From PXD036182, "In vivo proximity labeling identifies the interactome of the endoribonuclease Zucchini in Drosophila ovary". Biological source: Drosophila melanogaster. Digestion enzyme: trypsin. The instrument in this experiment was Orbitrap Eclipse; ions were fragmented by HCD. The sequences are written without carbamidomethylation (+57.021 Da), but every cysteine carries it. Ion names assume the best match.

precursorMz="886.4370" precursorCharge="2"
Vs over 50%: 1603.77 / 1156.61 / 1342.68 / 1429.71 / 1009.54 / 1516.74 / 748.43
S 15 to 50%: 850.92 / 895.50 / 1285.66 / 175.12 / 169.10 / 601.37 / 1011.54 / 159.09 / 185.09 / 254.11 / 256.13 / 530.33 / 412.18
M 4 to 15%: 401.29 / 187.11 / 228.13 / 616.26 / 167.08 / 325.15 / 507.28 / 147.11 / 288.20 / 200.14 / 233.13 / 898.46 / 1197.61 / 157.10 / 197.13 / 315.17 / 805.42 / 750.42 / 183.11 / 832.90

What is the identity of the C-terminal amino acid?
Arginine, symbol R.

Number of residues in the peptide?
16 amino acid residues.

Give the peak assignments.
175.12  y1 +R
288.20  y2 +L
401.29  y3 +I
530.33  y4 +E
601.37  y5 +A
748.43  y6 +F
895.50  y7 +F
1009.54  y8 +N
1156.61  y9 +F
1285.66  y10 +E
1342.68  y11 +G
1429.71  y12 +S
1516.74  y13 +S
1603.77  y14 +S
850.92  y15^2 +P
169.10  b2 +AP
256.13  b3 +S
616.26  b7
325.15  b4-H2O
412.18  b5-H2O
228.13  a3
157.10  internal PS-CO
167.08  internal PS-H2O
185.09  internal PS

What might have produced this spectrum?
APSSSGEFNFFAEILR, 99%

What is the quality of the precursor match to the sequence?
Calculation gives m/z 886.4361, hence an error of +1.0 ppm.